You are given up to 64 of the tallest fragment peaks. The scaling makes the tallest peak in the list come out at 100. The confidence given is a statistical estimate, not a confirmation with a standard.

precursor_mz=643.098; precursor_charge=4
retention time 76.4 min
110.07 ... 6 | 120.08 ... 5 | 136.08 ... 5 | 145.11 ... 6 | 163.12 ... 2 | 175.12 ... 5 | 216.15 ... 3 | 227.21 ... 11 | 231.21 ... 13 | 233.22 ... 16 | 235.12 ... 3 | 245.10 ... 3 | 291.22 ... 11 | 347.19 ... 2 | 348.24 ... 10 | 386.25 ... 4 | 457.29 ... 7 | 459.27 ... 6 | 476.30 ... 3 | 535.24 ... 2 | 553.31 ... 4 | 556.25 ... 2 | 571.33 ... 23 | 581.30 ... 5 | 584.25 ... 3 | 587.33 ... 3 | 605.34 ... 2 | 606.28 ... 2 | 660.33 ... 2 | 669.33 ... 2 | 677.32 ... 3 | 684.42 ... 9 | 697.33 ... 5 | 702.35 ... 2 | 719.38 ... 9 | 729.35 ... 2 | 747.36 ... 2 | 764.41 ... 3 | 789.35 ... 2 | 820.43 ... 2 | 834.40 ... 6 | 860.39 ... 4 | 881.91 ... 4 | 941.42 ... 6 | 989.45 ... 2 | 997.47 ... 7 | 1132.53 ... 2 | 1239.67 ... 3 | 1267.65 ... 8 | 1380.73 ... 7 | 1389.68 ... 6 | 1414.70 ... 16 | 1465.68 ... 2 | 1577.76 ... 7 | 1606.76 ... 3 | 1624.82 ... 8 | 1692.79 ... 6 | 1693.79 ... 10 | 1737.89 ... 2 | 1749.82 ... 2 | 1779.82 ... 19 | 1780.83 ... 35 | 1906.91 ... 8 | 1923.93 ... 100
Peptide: (itraq4)-AIGANLPEYGHLPM(ox)ILNEQGK(itraq4)
Match confidence: 99%
Competing matches: n/a
PTMs: an iTRAQ 4-plex tag on the N-terminus, oxidation on M14 and an iTRAQ 4-plex tag on K21
Theoretical neutral mass: 2568.3614 Da
Bond coverage: 14 of 20
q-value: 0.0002
Protein: Glutamate--tRNA ligase (gltX, Q5F5J8)
Position in protein: 221-241
Organism: Neisseria gonorrhoeae
Neutral mass: 2568.363 Da
Order taken from the database: I2-G3, P7-H11, P13-M14
Ions assigned:
110.07 ... 6 "imm(H)" | 120.08 ... 5 "?" | 136.08 ... 5 "imm(Y)" | 145.11 ... 6 "whole tag" | 163.12 ... 2 "?" | 175.12 ... 5 "?" | 216.15 ... 3 "b(1)" | 227.21 ... 11 "?" | 231.21 ... 13 "?" | 233.22 ... 16 "?" | 235.12 ... 3 "?" | 245.10 ... 3 "?" | 291.22 ... 11 "y(1)" | 347.19 ... 2 "?" | 348.24 ... 10 "y(2)" | 386.25 ... 4 "b(3)" | 457.29 ... 7 "b(4)" | 459.27 ... 6 "y(3)-NH3" | 476.30 ... 3 "y(3)" | 535.24 ... 2 "?" | 553.31 ... 4 "?" | 556.25 ... 2 "?" | 571.33 ... 23 "b(5)" | 581.30 ... 5 "?" | 584.25 ... 3 "int(PEYGH)" | 587.33 ... 3 "y(4)-H2O" | 605.34 ... 2 "y(4)" | 606.28 ... 2 "?" | 660.33 ... 2 "?" | 669.33 ... 2 "?" | 677.32 ... 3 "?" | 684.42 ... 9 "b(6)" | 697.33 ... 5 "int(PEYGHL)" | 702.35 ... 2 "y(5)-NH3" | 719.38 ... 9 "y(5)" | 729.35 ... 2 "?" | 747.36 ... 2 "?" | 764.41 ... 3 "?" | 789.35 ... 2 "?" | 820.43 ... 2 "?" | 834.40 ... 6 "?" | 860.39 ... 4 "?" | 881.91 ... 4 "?" | 941.42 ... 6 "?" | 989.45 ... 2 "?" | 997.47 ... 7 "?" | 1132.53 ... 2 "?" | 1239.67 ... 3 "a(11)" | 1267.65 ... 8 "b(11)" | 1380.73 ... 7 "b(12)" | 1389.68 ... 6 "?" | 1414.70 ... 16 "?" | 1465.68 ... 2 "?" | 1577.76 ... 7 "?" | 1606.76 ... 3 "?" | 1624.82 ... 8 "b(14)" | 1692.79 ... 6 "?" | 1693.79 ... 10 "?" | 1737.89 ... 2 "b(15)" | 1749.82 ... 2 "?" | 1779.82 ... 19 "?" | 1780.83 ... 35 "?" | 1906.91 ... 8 "?" | 1923.93 ... 100 "?"

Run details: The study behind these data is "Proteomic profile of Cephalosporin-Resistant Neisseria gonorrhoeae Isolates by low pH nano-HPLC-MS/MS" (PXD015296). Biological source: Neisseria gonorrhoeae. Recorded for this sample: material: cells; medium: GC agar; time: 20 h growth; extract: whole-cell lysate, tryptic peptides; itraq channels: reference strain ATCC 49226 (114) and three cephalosporin-resistant clinical isolates (115, 116, 117). Proteolysis: trypsin. Instrument of acquisition: Q Exactive.